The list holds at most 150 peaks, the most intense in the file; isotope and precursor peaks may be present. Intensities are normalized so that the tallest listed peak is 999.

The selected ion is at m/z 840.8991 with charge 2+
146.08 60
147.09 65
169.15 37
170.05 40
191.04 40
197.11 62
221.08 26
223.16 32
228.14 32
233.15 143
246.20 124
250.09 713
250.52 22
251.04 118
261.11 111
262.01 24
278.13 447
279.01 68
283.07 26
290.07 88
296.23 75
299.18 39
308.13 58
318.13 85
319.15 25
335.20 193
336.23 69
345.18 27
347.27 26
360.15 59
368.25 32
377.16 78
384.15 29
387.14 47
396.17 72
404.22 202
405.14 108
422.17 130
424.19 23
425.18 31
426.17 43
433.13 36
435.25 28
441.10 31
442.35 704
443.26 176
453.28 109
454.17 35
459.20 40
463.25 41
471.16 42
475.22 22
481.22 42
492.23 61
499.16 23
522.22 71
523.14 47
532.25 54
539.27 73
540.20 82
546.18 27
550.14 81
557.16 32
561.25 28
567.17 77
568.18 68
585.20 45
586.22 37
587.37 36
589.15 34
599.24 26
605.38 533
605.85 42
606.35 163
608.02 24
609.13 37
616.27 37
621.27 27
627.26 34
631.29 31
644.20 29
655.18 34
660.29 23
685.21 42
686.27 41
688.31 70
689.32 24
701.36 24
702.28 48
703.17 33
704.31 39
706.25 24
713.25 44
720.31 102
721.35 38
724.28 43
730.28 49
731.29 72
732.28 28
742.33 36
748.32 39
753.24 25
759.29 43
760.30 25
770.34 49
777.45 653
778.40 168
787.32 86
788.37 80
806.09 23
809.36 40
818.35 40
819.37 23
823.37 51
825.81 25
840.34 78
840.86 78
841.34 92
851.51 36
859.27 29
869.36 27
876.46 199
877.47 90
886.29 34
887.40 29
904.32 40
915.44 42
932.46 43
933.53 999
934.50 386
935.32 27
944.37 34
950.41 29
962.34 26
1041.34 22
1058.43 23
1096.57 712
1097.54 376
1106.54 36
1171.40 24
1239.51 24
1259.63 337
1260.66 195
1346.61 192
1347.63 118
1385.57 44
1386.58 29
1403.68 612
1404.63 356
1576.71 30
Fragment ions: y1 = 147.09 | y2-H2O = 228.14 | y2 = 246.20 | a2 = 250.09 | b2-NH3 = 261.11 | b2 = 278.13 | b3-NH3 = 318.13 | b3 = 335.20 | y3 = 345.18 | b4-H2O = 404.22 | b4 = 422.17 | y4 = 442.35 | y4 iso1 = 443.26 | b5-H2O = 567.17 | b5 = 585.20 | y5 = 605.38 | y6 or a6 = 720.31 | b6-H2O = 730.28 | b6-NH3 = 731.29 | b6-NH3 iso1 = 732.28 | b6 = 748.32 | y7 = 777.45 | y7 iso1 = 778.40 | b7-H2O = 787.32 | y8 = 876.46 | y8 iso1 = 877.47 | b8-H2O = 886.29 | b8 = 904.32 | y9 = 933.53 | y9 iso1 = 934.50 | b9-NH3 = 944.37 | b10-H2O = 1058.43 | y10 = 1096.57 | y10 iso1 = 1097.54 | b11 = 1239.51 | y11 = 1259.63 | y11 iso1 = 1260.66 | y12 = 1346.61 | y12 iso1 = 1347.63 | y13 = 1403.68 | y13 iso1 = 1404.63
Suggested sequence: NYGSYYGVGDYPVVK 0.99
Mods: none; Monoisotopic mass: 1679.7831 Da; Error: +0.3 ppm; Intensity explained: 66%; Bonds covered: 12 of 14; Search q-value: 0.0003; Protein: Zona pellucida sperm-binding protein 4 (ZP4, Q12836); Location: 326-340; Organism: Homo sapiens; Observed mass: 1679.784 Da; Order not fixed by the main ion series: N1-Y2, G9-D10

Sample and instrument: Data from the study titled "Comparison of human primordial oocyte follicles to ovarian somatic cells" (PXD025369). Origin (species): Homo sapiens. Sample conditions: clinical group: ovarian surgery patients. Proteolysis: trypsin. Fragmentation by HCD; spectra measured on Orbitrap Eclipse. Low-resolution MS/MS; allow 0.5 m/z on fragment masses.